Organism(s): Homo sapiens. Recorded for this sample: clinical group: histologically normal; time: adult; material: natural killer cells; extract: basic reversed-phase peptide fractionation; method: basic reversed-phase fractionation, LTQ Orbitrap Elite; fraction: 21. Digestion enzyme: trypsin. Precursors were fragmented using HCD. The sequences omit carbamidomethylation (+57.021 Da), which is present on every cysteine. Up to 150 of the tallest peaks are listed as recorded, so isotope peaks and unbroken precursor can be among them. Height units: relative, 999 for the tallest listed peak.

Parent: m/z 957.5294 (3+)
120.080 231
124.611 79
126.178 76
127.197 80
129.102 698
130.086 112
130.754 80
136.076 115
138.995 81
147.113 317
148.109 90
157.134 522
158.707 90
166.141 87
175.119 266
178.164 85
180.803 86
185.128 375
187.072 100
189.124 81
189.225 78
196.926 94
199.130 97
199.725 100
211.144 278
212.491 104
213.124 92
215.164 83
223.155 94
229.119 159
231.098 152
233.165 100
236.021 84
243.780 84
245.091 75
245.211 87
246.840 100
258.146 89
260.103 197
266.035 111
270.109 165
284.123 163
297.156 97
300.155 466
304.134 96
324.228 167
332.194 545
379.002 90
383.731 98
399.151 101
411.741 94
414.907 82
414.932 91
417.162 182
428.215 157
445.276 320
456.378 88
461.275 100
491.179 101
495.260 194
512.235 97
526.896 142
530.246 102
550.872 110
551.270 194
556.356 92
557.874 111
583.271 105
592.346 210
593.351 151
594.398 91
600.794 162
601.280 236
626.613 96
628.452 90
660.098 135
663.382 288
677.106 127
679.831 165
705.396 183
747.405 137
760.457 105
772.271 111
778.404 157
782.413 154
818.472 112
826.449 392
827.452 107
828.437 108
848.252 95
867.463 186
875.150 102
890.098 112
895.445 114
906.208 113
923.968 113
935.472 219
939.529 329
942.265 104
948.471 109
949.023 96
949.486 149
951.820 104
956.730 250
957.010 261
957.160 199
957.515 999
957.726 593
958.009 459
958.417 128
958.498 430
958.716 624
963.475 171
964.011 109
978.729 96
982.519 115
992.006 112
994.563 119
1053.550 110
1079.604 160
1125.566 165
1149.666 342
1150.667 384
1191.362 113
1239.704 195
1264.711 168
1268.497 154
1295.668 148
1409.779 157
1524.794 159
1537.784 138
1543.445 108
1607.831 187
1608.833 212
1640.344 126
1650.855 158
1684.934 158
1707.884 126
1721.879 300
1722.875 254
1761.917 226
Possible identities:
- ALDATEILGILHSCLNPLIYAFIGQK - fairly high, 90%
Chemical formula: C132H212N32O37S
Calculated monoisotopic mass: 2869.5412 Da
Precursor mass error: +8.8 ppm
Explained intensity: 37%
Backbone bonds with an ion: 12 of 25
Source protein: C-X-C chemokine receptor type 2 (CXCR2, P25025)
Residues: 295-320
Neutral mass: 2869.566 Da
Stretches of unproven order: A1-L2, A4-E6, I7-L15, P17-L18, G24-Q25
Peak identities: 120.080 = immonium F | 129.102 = y1-H2O | 130.086 = y1-NH3 | 136.076 = immonium Y | 147.113 = y1 | 157.134 = a2 | 185.128 = b2 | 258.146 = y2-NH3 | 300.155 = b3 | 324.228 = int PLI | 332.194 = y3 | 417.162 = int DATE | 445.276 = y4 | 461.275 = int LIYA | 495.260 = int IYAF | 583.271 = b6-H2O | 592.346 = y5 | 593.351 = y5 isotope | 601.280 = b6 | 663.382 = y6 | 705.396 = int PLIYAF | 826.449 = y7 | 827.452 = y7 isotope | 939.529 = y8 | 957.515 = precursor 3+ | 1149.666 = y10 | 1150.667 = y10 isotope | 1607.831 = b15 | 1608.833 = b15 isotope | 1721.879 = b16 | 1722.875 = b16 isotope